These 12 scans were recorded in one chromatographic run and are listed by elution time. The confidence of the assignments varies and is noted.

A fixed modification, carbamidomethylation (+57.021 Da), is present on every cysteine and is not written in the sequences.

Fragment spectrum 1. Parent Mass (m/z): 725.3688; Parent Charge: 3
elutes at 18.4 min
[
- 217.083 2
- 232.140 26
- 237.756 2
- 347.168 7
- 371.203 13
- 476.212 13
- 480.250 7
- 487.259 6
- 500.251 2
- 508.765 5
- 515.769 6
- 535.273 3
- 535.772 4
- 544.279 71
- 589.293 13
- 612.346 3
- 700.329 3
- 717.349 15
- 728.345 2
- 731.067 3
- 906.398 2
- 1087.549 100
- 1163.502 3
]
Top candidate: not identified

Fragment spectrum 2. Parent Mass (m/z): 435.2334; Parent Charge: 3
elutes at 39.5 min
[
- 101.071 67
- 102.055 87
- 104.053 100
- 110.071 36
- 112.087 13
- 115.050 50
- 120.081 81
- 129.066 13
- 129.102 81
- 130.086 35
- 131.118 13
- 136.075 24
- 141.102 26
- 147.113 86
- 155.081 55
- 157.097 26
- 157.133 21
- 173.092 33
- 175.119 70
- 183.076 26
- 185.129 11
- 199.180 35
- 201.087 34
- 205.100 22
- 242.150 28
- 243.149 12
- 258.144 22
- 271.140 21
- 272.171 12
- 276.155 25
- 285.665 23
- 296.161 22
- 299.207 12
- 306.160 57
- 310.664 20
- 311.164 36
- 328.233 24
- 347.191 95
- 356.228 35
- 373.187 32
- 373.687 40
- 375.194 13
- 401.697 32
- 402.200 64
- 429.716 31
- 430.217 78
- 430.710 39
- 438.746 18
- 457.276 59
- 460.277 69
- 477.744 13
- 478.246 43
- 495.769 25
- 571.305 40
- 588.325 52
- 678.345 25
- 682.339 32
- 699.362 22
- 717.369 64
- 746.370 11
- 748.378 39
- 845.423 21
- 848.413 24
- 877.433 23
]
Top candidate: none found

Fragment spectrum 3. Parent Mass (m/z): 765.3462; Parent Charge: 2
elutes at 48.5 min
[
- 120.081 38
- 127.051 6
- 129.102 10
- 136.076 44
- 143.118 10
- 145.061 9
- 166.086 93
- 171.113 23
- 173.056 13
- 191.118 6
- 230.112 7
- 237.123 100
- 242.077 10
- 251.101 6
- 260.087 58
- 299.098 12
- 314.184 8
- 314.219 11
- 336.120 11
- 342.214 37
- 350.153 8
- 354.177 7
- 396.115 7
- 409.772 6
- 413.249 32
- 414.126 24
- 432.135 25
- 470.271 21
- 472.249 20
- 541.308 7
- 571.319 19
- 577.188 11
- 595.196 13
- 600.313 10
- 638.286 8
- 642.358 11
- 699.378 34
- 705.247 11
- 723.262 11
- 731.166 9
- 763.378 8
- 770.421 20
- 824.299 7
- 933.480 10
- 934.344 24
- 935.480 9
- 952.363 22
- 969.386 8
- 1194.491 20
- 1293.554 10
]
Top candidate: unidentified

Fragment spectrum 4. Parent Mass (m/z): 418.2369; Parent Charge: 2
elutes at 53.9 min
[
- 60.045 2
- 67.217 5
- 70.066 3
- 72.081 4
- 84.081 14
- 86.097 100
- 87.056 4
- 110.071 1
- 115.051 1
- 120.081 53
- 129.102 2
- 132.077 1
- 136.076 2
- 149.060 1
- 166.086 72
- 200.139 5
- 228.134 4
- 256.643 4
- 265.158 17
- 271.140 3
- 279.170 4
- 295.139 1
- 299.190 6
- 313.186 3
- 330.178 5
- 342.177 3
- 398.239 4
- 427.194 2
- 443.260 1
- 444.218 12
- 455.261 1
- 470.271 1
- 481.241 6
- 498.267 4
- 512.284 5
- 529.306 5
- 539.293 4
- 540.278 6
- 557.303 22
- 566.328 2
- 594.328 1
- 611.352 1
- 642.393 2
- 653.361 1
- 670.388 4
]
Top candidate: unassigned

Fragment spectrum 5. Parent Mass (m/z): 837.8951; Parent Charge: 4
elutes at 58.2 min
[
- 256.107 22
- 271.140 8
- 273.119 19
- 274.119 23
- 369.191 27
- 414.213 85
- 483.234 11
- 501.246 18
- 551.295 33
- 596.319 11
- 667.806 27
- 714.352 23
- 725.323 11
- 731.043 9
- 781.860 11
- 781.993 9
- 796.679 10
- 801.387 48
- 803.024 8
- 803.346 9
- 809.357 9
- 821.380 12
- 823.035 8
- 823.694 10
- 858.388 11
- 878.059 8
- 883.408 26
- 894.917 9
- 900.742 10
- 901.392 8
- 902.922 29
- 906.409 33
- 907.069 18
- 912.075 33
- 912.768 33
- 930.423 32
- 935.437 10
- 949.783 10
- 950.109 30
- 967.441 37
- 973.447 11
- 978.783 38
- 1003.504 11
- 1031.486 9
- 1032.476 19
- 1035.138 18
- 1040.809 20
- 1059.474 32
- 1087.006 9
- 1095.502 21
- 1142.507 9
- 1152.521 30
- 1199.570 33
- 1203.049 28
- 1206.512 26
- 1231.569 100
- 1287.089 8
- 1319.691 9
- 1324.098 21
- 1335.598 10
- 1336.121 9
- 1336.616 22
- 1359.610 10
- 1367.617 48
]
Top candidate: none found

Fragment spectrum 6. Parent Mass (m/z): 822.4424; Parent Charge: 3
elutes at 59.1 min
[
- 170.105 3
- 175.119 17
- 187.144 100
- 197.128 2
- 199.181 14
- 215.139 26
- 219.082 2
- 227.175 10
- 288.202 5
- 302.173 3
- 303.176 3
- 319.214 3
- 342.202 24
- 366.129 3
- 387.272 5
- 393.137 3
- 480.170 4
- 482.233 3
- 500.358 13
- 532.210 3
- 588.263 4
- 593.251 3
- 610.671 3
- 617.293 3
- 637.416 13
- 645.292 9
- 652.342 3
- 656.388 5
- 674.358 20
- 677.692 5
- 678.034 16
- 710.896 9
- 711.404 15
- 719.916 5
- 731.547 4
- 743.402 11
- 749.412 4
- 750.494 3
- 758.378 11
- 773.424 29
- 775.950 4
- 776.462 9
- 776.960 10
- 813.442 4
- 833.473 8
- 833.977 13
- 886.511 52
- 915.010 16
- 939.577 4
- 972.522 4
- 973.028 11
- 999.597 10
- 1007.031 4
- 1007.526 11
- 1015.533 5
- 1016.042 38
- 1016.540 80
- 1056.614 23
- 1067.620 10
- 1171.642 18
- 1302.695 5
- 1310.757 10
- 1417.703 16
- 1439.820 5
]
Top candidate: unknown

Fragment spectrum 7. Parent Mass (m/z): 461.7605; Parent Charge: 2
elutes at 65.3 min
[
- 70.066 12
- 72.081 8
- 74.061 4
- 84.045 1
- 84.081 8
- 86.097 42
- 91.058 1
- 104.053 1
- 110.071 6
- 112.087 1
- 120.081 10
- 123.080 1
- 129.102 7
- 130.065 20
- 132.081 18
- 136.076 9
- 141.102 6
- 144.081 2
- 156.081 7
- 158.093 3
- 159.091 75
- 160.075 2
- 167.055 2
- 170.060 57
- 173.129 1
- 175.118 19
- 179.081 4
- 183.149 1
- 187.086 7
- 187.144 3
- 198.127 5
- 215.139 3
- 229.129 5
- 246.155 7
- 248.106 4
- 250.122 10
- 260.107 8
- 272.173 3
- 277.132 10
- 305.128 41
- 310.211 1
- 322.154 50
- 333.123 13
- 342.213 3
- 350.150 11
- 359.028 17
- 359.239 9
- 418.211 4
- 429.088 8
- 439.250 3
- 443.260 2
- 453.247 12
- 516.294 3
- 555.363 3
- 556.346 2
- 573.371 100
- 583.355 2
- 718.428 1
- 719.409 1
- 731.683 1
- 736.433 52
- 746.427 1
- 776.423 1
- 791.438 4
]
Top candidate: WYLTLAR
Match confidence: 85%
Calculated monoisotopic mass: 921.5072 Da | Order not fixed by the main ion series: L3-T4
Annotated peaks: 74.06 imm T, 86.10 imm L/I, 112.09 imm R-NH3, 136.08 imm Y, 158.09 y(1)-NH3, 159.09 imm W, 175.12 y(1), 187.14 internal-LT-CO, 215.14 internal-LT, 229.13 y(2)-NH3, 246.16 y(2), 322.15 a(2), 342.21 y(3)-NH3, 350.15 b(2), 359.24 y(3), 443.26 y(4)-NH3, 453.25 parent-NH3++, 555.36 y(5)-H2O, 556.35 y(5)-NH3, 573.37 y(5), 718.43 y(6)-H2O, 719.41 y(6)-NH3, 736.43 y(6)

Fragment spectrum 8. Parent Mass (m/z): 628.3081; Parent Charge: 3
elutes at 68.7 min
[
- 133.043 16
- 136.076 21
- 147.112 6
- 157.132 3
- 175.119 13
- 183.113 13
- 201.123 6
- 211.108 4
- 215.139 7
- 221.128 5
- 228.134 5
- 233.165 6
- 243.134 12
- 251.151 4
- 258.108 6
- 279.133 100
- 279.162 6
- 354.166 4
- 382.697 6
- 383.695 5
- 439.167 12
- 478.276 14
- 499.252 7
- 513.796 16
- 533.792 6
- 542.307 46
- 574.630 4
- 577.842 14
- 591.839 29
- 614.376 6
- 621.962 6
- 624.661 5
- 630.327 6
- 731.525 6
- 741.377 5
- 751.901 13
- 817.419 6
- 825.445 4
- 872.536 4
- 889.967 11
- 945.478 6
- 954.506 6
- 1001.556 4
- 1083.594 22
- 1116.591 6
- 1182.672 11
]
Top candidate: unassigned

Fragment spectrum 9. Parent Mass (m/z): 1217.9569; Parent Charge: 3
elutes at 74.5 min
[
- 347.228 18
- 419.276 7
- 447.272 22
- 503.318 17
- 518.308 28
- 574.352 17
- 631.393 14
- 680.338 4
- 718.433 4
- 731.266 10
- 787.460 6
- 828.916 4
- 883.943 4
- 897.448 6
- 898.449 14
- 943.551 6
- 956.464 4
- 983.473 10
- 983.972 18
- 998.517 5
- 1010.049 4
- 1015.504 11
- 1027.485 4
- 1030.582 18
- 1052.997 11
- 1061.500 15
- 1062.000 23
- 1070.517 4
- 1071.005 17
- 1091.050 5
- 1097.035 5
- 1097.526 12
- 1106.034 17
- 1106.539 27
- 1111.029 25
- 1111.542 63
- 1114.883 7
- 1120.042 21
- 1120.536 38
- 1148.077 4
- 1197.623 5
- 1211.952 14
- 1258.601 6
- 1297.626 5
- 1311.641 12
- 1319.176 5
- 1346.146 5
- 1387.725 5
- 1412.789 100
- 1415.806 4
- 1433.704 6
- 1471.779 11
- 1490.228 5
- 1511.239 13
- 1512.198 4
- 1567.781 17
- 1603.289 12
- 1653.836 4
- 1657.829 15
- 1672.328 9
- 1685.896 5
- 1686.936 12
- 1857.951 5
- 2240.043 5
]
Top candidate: unidentified

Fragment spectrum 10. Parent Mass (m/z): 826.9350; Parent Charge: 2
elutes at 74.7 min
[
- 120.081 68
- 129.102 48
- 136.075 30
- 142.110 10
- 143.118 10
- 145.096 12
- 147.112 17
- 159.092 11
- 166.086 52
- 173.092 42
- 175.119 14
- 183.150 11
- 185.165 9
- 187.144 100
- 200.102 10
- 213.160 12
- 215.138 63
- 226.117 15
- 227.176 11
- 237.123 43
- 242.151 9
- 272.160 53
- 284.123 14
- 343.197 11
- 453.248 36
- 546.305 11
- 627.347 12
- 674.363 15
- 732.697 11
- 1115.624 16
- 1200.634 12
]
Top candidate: unknown

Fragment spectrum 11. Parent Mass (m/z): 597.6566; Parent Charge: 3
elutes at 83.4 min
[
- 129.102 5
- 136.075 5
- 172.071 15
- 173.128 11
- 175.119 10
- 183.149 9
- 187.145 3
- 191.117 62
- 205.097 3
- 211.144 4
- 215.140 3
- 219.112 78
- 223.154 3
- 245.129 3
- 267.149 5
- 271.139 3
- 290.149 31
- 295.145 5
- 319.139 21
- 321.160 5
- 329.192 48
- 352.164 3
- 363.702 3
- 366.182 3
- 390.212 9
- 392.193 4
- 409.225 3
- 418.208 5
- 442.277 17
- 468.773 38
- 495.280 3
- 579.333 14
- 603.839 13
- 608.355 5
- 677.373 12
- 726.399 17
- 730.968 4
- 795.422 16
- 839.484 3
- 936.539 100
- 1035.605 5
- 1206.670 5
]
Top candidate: FAAFFGNVPIFHIPGR picked at isotope +1
Match confidence: 90%
Calculated monoisotopic mass: 1788.9464 Da | Order not fixed by the main ion series: F1-A2, G6-N7, P14-G15
Annotated peaks: 172.07 internal-GN, 175.12 y(1), 183.15 internal-PI-CO, 191.12 a(2), 205.10 internal-FG, 211.14 internal-PI, 219.11 b(2), 267.15 internal-FF-CO, 271.14 internal-GNV, 290.15 b(3), 295.15 internal-FF, 319.14 internal-FGN, 329.19 y(3), 352.16 internal-FFG, 363.70 y(6)++, 366.18 internal-AFF, 418.21 internal-FGNV, 442.28 y(4), 468.77 y(8)++, 579.33 y(5), 603.84 y(11)++, 608.36 internal-PIFHI, 677.37 y(12)++, 726.40 y(6), 839.48 y(7), 936.54 y(8), 1035.61 y(9), 1206.67 y(11)

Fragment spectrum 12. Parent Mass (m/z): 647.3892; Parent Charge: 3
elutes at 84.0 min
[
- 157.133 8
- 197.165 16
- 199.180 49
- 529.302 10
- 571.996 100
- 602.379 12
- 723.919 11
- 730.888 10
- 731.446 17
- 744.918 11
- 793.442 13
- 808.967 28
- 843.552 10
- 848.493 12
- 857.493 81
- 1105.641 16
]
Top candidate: LIPGLNNLFDKLIWRK
Match confidence: 90%
Calculated monoisotopic mass: 1939.1407 Da | Order not fixed by the main ion series: G4-L5, N6-L8, F9-D10, K11-L12, I13-K16
Annotated peaks: 199.18 a(2), 572.00 y(14)+++, 602.38 y(4), 723.92 y(11)++, 808.97 y(13)++, 843.55 y(6), 848.49 y(14)-H2O++, 857.49 y(14)++, 1105.64 y(8)

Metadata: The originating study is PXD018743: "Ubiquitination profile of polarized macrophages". This sample is of Mus musculus origin. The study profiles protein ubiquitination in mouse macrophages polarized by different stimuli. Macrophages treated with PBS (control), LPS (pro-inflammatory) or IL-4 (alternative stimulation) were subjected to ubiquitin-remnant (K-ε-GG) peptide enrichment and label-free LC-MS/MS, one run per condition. Conditions of this sample: material: macrophages; treatment: lipopolysaccharide; extract: K-ε-GG ubiquitin remnant peptide enrichment. The digesting enzyme was trypsin. Measured on Q Exactive (HCD).